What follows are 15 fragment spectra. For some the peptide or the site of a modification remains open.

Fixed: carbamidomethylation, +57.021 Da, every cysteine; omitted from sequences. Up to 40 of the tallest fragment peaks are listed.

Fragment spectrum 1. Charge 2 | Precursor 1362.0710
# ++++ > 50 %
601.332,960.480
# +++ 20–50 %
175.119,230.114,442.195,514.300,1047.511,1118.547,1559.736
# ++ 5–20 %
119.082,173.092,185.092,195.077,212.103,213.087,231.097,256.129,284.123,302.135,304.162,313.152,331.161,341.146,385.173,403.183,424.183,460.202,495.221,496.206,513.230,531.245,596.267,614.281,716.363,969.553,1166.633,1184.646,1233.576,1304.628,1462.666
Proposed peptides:
1. TQTEATSDS[+79.9663]YPGTADASPFDSPLER 0.40
2. TQTEATS[+79.9663]DSYPGTADASPFDSPLER 0.40
3. TQTEAT[+79.9663]SDSYPGTADASPFDSPLER 0.20
Measured neutral mass: 2722.127 Da
Peak annotations (first sequence):
- 175.119: y1
- 304.162: y2
- 514.300: y4
- 601.332: y5
- 716.363: y6
- 960.480: y8
- 1047.511: y9
- 1118.547: y10
- 1233.576: y11
- 1559.736: y15
- 230.114: b2
- 331.161: b3
- 460.202: b4
- 531.245: b5
- 212.103: b2-18
- 213.087: b2-17
- 313.152: b3-18
- 442.195: b4-18
- 513.230: b5-18
- 614.281: b6-18
- 173.092: int(AT)
- 185.092: int(SP)
- 231.097: int(TE)
- 256.129: int(PGT)
- 284.123: int(TEA-18)
- 302.135: int(TEA)
- 403.183: int(TEAT)

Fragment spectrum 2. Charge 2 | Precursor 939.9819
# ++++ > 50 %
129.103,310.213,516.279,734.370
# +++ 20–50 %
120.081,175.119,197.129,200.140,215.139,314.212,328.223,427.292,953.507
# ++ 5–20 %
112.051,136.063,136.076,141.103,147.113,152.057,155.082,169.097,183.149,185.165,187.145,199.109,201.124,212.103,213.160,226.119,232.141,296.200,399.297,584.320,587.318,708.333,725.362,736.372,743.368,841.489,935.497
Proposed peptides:
1. LTLVVTNSPLSS[+79.9663]APNSAK 0.45
2. LTLVVTNSPLS[+79.9663]SAPNSAK 0.40
3. LTLVVTNS[+79.9663]PLSSAPNSAK 0.05
Measured neutral mass: 1877.949 Da
Peak annotations (first sequence):
- 147.113: y1
- 516.279: y5
- 587.318: y6
- 215.139: b2
- 328.223: b3
- 427.292: b4
- 129.103: y1-18
- 200.140: y2-18
- 201.124: y2-17
- 743.368: y8-98
- 953.507: y10-98
- 197.129: b2-18
- 310.213: b3-18
- 187.145: a2
- 399.297: a4
- 141.103: int(AP-28)
- 169.097: int(AP)
- 185.165: int(LV-28)
- 212.103: int(PN)
- 213.160: int(LV)

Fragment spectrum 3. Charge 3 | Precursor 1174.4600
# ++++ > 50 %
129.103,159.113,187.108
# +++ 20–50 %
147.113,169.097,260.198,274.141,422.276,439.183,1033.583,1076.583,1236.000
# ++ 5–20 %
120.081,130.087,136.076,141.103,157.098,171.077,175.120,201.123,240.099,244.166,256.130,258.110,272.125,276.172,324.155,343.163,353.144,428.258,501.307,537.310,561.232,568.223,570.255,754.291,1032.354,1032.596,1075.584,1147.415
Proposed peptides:
1. SVSSTSGM[+15.9949]LSPPEDEGEYDDLS[+79.9663]DDDMEDFKK 0.30
2. SVSSTSGMLS[+79.9663]PPEDEGEYDDLSDDDM[+15.9949]EDFKK 0.15
3. SVSSTSGM[+15.9949]LS[+79.9663]PPEDEGEYDDLSDDDMEDFKK 0.10
4. anything else 0.45
Measured neutral mass: 3520.358 Da
Peak annotations (first sequence):
- 147.113: y1
- 422.276: y3
- 537.310: y4
- 187.108: b2
- 274.141: b3
- 129.103: y1-18
- 130.087: y1-17
- 1236.000: y21-98^2+
- 169.097: b2-18
- 256.130: b3-18
- 343.163: b4-18
- 159.113: a2
- 201.123: int(LS)
- 276.172: int(FK)
- 324.155: int(PPE)
- 439.183: int(PPED)
- 568.223: int(PPEDE)
- 120.081: imm. F
- 136.076: imm. Y

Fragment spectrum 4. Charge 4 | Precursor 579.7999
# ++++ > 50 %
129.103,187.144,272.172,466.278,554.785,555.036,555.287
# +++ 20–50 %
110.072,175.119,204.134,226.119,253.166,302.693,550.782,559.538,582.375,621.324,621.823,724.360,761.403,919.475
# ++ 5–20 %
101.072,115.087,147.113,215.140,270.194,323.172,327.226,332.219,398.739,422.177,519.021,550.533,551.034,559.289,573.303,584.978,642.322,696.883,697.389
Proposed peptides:
1. IRPSKVDS[+79.9663]DLDSIRSTPPPR 0.45
2. IRPSKVDSDLDSIRST[+79.9663]PPPR 0.20
3. IRPSKVDSDLDS[+79.9663]IRSTPPPR 0.15
4. IRPSKVDSDLDSIRS[+79.9663]TPPPR 0.05
Measured neutral mass: 2315.170 Da
Peak annotations (first sequence):
- 175.119: y1
- 272.172: y2
- 466.278: y4
- 270.194: b2
- 582.375: b5
- 398.739: b7^2+
- 554.785: y10-17^2+
- 253.166: b2-17
- 332.219: b6-18^2+
- 555.287: y10-17^2+ iso1

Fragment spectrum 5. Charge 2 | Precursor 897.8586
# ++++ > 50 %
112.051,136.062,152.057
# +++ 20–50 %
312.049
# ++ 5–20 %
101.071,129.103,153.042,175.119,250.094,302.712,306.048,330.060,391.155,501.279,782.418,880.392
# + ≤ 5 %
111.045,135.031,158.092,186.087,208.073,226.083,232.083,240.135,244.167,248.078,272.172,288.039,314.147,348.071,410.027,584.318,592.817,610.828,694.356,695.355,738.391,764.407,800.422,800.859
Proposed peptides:
1. NAQS[+79.9663]M[+15.9949]SSLPTT[+79.9663]PTQR 0.50
2. NAQSM[+15.9949]SS[+79.9663]LPTT[+79.9663]PTQR 0.15
3. NAQSM[+15.9949]S[+79.9663]SLPTT[+79.9663]PTQR 0.10
4. anything else 0.25
Measured neutral mass: 1793.703 Da
Peak annotations (first sequence):
- 175.119: y1
- 501.279: y4
- 880.392: y7
- 186.087: b2
- 314.147: b3
- 584.318: y5-98
- 782.418: y7-98
- 158.092: a2
- 101.071: imm. Q

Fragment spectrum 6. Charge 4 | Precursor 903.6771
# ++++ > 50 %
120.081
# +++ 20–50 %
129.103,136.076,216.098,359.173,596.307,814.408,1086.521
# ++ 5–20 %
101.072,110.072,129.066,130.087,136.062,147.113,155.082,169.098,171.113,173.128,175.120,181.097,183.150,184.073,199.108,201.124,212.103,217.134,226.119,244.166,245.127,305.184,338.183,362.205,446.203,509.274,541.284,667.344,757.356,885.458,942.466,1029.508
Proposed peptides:
1. TNPFNSITTPGGLVS[+79.9663]PTAGASSAFGLGSGAFASFGSAK 0.35
2. TNPFNSITT[+79.9663]PGGLVSPTAGASSAFGLGSGAFASFGSAK 0.30
3. TNPFNS[+79.9663]ITTPGGLVSPTAGASSAFGLGSGAFASFGSAK 0.05
4. TNPFNSITTPGGLVSPTAGAS[+79.9663]SAFGLGSGAFASFGSAK 0.05
5. anything else 0.25
Measured neutral mass: 3610.679 Da
Peak annotations (first sequence):
- 147.113: y1
- 305.184: y3
- 362.205: y4
- 509.274: y5
- 596.307: y6
- 667.344: y7
- 814.408: y8
- 885.458: y9
- 942.466: y10
- 1029.508: y11
- 1086.521: y12
- 216.098: b2
- 129.103: y1-18
- 130.087: y1-17
- 201.124: y2-17
- 757.356: b7-17
- 101.072: int(AG-28)
- 129.066: int(AG)
- 155.082: int(PG)
- 171.113: int(GL)
- 181.097: int(TP-18)
- 199.108: int(TP)
- 212.103: int(NP)
- 359.173: int(NPF)
- 446.203: int(PFNS)
- 120.081: imm. F

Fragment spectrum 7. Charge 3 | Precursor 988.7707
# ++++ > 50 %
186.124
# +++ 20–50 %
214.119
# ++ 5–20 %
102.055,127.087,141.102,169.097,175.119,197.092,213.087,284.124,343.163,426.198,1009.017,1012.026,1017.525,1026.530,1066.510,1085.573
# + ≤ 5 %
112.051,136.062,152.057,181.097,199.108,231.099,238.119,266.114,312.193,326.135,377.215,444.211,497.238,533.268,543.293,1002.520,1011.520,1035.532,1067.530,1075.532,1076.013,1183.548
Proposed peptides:
1. NVETASDPTIVQQGSSS[+79.9663]PELGRSS[+79.9663]TTR 0.25
2. NVETASDPTIVQQGSSS[+79.9663]PELGRS[+79.9663]STTR 0.20
3. NVETAS[+79.9663]DPTIVQQGSSSPELGRSS[+79.9663]TTR 0.10
4. NVETAS[+79.9663]DPTIVQQGSSSPELGRS[+79.9663]STTR 0.10
5. anything else 0.35
Measured neutral mass: 2963.290 Da
Peak annotations (first sequence):
- 175.119: y1
- 377.215: y3
- 1183.548: y10
- 214.119: b2
- 343.163: b3
- 444.211: b4
- 533.268: y5-98
- 1085.573: y10-98
- 543.293: y10-98^2+
- 197.092: b2-17
- 326.135: b3-17
- 426.198: b4-18
- 497.238: b5-18
- 186.124: a2
- 181.097: int(PT-18)
- 199.108: int(PT)
- 213.087: int(DP)
- 231.099: int(ET)
- 312.193: int(PTI)
- 102.055: imm. E

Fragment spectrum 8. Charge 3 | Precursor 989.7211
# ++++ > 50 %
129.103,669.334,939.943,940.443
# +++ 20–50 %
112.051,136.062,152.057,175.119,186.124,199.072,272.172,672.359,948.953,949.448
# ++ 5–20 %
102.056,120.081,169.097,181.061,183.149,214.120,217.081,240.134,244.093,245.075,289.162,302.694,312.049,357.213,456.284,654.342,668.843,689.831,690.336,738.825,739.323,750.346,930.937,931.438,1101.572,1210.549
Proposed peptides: no reliable match
Measured neutral mass: 2966.141 Da

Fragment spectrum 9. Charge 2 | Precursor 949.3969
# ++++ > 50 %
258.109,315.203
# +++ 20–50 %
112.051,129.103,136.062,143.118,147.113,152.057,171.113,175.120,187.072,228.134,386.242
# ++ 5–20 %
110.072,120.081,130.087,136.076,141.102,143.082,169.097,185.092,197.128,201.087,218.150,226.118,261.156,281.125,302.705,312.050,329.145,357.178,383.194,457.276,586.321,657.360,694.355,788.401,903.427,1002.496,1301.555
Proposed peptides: no confident match
Measured neutral mass: 1896.779 Da

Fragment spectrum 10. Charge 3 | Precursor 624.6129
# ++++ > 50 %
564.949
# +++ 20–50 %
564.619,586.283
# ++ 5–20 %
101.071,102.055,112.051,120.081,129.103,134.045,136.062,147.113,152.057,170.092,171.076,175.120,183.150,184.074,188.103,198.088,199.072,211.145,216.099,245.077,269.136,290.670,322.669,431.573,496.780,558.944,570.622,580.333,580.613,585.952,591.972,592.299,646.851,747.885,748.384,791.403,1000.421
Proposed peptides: unassigned
Measured neutral mass: 1870.817 Da

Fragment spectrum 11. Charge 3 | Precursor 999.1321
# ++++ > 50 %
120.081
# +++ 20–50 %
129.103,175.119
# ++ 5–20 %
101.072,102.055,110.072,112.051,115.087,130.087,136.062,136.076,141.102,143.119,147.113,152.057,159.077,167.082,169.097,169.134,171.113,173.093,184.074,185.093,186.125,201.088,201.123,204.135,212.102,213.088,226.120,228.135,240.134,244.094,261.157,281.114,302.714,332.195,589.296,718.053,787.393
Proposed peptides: unknown
Measured neutral mass: 2994.374 Da

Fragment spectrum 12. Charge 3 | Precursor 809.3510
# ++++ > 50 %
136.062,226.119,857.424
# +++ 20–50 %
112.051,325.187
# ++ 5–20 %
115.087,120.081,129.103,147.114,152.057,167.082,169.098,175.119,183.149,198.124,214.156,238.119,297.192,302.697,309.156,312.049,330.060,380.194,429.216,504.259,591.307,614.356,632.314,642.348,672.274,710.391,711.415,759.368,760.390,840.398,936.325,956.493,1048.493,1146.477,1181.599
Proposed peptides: unassigned
Measured neutral mass: 2425.031 Da

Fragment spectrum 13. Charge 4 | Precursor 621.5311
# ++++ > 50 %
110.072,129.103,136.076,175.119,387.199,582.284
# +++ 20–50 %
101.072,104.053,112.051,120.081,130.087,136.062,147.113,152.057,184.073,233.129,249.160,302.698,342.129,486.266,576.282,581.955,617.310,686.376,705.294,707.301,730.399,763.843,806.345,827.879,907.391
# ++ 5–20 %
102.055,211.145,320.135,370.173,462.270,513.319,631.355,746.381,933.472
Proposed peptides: no peptide assigned
Measured neutral mass: 2482.095 Da

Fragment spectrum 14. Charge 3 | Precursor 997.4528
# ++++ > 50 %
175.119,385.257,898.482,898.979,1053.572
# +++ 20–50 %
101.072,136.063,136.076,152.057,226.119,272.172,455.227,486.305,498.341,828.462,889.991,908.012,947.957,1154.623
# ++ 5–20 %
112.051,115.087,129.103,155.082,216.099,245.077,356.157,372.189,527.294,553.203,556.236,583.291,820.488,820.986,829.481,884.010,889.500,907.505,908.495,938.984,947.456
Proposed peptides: not identified
Measured neutral mass: 2989.337 Da

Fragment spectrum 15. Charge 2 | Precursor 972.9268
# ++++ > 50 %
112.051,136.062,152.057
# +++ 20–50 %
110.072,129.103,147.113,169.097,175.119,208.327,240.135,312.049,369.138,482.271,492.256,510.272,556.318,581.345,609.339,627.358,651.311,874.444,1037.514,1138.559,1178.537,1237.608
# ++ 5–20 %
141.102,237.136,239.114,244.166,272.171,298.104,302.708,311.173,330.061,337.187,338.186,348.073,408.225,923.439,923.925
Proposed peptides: unidentified
Measured neutral mass: 1943.839 Da

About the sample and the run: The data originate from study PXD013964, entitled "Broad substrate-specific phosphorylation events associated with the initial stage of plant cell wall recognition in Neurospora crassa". Sample origin: Neurospora crassa. Proteolysis was carried out with trypsin. Spectra were acquired on Q Exactive.